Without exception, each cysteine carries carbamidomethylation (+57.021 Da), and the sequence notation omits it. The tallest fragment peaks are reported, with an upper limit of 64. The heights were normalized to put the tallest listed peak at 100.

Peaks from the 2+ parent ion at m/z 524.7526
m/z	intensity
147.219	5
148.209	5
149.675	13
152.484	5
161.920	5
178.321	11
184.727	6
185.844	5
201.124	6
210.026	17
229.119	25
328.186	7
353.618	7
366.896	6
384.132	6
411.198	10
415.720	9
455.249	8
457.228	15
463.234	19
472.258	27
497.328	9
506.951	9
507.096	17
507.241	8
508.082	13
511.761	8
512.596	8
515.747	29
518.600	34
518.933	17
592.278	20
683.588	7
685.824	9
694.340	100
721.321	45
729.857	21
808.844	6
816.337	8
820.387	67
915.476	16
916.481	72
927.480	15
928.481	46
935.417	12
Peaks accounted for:
* 463.234 = y4
* 592.278 = y5
* 721.321 = y6
* 820.387 = y7
* 935.417 = y8
* 229.119 = b2
* 328.186 = b3
* 457.228 = b4
* 201.124 = a2
* 515.747 = parent-H2O++
Call: IDVEEMNAK 0.99
Modified residues: none; Molecular formula: C43H73N11O17S; Calculated mass: 1047.4907 Da; Explained intensity: 30%; Cleavages seen: 5 of 8; Precursor neutral mass: 1047.491 Da

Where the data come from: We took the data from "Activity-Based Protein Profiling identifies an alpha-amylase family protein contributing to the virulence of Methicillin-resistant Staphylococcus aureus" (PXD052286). The sample was prepared from Staphylococcus aureus. The proteins underwent trypsin digestion. Peptides were fragmented with CID and the spectra were recorded on LTQ Orbitrap.